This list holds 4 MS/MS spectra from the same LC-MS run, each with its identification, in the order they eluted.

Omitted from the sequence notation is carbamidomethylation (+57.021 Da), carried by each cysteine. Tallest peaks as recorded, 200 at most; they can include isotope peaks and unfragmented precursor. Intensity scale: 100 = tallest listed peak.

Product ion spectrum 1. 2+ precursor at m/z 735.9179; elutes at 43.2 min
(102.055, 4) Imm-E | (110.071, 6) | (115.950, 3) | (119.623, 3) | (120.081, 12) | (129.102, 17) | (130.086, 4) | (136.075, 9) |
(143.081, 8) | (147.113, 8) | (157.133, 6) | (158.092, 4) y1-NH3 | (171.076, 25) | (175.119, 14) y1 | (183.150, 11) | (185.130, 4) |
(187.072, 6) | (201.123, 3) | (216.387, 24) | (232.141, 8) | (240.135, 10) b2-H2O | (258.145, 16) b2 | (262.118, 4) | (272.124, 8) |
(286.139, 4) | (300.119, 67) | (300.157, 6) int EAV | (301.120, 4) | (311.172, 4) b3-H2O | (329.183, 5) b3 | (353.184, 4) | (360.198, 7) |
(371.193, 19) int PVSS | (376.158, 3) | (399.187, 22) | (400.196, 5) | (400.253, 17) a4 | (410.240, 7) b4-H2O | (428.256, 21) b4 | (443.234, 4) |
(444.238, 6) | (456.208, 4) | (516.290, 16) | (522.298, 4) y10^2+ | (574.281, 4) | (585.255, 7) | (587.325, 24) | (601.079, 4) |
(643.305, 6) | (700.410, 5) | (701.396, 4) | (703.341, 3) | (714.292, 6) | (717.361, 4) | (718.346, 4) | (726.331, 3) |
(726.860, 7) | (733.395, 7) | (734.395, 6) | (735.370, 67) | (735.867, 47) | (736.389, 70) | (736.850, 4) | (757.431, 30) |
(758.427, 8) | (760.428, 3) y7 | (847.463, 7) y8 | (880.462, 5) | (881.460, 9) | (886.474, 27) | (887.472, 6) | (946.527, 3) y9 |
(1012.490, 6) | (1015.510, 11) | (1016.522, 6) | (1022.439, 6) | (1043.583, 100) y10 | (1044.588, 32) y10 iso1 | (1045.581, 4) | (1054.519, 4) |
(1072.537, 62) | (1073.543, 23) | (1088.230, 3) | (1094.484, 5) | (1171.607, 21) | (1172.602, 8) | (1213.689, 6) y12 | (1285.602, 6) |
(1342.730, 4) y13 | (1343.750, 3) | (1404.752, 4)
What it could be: {"KEAVPVSSGITVQR": "99%"}
Elemental formula: C63H111N19O21
Mass error: +0.7 ppm
Share of listed intensity explained: 25%
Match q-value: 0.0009
Order not fixed by the main ion series: S8-Q13

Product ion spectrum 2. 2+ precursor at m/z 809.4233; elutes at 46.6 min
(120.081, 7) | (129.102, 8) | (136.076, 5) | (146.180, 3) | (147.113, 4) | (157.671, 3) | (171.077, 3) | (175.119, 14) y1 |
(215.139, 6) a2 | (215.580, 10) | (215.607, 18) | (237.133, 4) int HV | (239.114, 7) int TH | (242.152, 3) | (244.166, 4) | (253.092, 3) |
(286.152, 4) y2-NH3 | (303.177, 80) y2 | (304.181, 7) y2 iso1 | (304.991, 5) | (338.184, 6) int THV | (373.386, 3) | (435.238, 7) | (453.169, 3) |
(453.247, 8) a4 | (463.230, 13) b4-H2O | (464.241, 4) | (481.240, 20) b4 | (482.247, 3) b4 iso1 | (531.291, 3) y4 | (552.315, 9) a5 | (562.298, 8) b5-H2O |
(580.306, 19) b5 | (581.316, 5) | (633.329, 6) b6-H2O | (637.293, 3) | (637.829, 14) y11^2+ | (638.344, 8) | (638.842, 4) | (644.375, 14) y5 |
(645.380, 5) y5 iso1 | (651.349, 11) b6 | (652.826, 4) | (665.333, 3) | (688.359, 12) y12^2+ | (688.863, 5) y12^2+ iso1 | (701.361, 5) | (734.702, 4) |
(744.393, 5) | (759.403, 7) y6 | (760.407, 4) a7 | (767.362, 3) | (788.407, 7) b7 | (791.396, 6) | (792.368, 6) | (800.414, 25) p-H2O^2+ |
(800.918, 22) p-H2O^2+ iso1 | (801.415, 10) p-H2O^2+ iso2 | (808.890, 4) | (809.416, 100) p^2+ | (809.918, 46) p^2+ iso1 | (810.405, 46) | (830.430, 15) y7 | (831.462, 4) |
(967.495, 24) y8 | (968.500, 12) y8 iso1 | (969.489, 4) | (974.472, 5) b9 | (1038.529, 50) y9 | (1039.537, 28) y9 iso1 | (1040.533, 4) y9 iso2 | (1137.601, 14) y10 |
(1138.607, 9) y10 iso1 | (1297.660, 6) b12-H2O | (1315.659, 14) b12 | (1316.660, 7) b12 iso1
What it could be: {"ELTHVAHADILDQR": "99%"}
Elemental formula: C69H112N22O23
Mass error: +3.1 ppm
Share of listed intensity explained: 77%
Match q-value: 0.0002
Order not fixed by the main ion series: E1-L2, L11-D12

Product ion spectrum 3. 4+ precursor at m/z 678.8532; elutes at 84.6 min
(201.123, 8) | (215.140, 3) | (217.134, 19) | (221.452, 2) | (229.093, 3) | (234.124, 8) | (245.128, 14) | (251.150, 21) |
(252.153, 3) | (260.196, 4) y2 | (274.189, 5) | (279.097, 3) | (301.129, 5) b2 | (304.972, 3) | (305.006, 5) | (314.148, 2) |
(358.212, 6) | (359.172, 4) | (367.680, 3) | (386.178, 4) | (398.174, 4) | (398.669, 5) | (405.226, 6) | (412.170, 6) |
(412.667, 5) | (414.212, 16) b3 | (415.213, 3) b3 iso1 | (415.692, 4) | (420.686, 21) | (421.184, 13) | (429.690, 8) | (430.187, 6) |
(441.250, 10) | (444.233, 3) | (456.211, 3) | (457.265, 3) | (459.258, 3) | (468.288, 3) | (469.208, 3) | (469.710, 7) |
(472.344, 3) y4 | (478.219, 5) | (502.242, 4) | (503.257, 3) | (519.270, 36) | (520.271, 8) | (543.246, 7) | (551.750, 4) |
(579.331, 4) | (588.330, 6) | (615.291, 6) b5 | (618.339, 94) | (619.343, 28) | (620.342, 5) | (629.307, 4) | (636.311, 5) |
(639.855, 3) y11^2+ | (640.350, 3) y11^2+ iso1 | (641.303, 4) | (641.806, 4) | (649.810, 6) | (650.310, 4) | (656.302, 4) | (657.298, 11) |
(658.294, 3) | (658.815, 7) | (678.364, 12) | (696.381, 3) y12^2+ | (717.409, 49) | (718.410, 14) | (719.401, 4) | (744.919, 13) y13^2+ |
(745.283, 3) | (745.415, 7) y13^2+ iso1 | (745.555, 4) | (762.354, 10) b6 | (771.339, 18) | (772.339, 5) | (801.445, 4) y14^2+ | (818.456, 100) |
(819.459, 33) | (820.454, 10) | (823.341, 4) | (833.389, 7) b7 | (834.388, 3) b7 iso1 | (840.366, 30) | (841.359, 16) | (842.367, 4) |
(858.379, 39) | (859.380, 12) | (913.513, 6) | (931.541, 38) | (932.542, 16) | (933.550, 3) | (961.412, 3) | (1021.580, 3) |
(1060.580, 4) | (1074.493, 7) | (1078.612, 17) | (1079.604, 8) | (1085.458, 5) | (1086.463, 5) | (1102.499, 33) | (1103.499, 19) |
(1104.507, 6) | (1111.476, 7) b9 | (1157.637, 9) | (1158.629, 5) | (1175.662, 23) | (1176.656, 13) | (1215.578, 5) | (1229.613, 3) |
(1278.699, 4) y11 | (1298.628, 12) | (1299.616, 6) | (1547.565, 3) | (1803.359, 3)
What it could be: {"YHLSNFAYDIPIKEDGDYVLVLK": "90%"}
Elemental formula: C128H190N28O37
Mass error: -0.4 ppm
Share of listed intensity explained: 8%
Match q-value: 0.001
Order not fixed by the main ion series: Y1-H2, S4-N5, Y8-D9, K13-V19, L20-V21, L22-K23

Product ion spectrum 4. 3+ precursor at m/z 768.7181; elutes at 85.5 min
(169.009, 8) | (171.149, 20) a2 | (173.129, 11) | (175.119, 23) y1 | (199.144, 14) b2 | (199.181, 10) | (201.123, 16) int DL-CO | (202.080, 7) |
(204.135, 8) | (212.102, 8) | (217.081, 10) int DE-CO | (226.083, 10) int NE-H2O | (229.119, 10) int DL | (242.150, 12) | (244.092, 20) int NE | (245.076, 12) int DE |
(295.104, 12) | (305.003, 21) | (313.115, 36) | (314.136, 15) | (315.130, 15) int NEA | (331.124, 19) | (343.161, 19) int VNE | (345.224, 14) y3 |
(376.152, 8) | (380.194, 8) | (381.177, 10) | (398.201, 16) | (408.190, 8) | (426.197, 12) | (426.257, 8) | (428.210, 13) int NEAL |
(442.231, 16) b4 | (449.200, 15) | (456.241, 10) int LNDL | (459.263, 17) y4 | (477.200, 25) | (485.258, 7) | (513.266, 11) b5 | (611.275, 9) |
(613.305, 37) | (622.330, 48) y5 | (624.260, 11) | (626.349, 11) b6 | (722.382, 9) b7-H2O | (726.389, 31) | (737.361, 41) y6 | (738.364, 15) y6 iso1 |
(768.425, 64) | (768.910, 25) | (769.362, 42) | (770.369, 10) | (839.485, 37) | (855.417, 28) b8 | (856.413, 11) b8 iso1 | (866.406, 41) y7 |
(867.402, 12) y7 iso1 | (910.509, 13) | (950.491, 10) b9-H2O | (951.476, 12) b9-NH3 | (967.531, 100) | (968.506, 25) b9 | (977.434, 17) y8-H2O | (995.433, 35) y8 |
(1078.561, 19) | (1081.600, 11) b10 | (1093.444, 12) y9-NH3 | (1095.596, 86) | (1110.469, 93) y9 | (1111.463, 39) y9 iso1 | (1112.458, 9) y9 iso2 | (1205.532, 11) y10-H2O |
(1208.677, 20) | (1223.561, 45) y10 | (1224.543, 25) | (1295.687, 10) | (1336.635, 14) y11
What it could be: {"VVNEALNDLLIDEEDYNGLR": "99%"}
Elemental formula: C99H158N26O37
Mass error: +1.9 ppm
Share of listed intensity explained: 49%
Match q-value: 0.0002
Order not fixed by the main ion series: N3-E4, N7-D8, G18-L19

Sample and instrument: Digestion of the proteins employed trypsin. The instrument was Q Exactive HF-X, and the fragmentation method was HCD.